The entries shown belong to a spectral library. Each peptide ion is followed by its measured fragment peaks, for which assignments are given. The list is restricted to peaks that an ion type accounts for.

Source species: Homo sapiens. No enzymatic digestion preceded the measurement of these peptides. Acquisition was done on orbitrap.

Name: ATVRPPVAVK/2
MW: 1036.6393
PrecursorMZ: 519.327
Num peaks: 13
129.102 100 y1-H2O
145.097 20 a2
147.113 27 y1
173.092 19 b2
311.688 7 b6++
428.262 13 b4
525.315 18 b5
693.439 19 a7
721.435 22 b7
764.476 36 a8
792.471 74 b8
863.547 46 a9
891.539 7 b9
Match confidence: 99%